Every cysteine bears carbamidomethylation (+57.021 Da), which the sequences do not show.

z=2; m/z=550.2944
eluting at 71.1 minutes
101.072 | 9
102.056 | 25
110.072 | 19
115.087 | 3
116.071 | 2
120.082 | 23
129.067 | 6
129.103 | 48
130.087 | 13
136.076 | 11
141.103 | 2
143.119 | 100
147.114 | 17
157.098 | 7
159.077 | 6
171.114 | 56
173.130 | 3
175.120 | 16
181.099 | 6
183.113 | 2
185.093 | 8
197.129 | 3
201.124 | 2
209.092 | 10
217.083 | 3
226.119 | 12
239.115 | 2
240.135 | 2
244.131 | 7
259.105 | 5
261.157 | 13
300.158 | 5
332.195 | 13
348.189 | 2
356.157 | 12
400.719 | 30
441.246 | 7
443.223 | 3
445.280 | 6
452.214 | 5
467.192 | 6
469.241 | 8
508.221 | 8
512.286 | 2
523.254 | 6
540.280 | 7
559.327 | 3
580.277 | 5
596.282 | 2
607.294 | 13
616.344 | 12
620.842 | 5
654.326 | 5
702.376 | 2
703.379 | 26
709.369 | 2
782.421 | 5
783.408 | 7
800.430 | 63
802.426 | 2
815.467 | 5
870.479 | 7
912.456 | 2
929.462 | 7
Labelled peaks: y1 +K 147.11; y2 +N 261.16; y3 +A 332.20; y4 +I 445.28; y5 +N 559.33; y6 +G 616.34; y7 +S 703.38; y8 +P 800.43; y8^2 400.72; b2 +GL 171.11; b3 +E 300.16; y1-H2O 129.10; y1-NH3 130.09; y2-NH3 244.13; y8-H2O 782.42; y8-NH3 783.41; y9-NH3 912.46; b6-H2O 523.25; a2 143.12; PS-CO internal 157.10; PS internal 185.09; SGN internal 259.11; PSGN internal 356.16; PSGNI internal 469.24; PSGNIA internal 540.28; imm(E) 102.06
Best match: GLEPSGNIANK - secure, 99%
Backbone bonds with an ion: 9 of 10
Source protein: Filamin-A (FLNA, P21333)
Position in protein: 390-400

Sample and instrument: Origin (species): Homo sapiens. Sample details: material: cell line; strain: OVCA433. Fragmentation technique: HCD.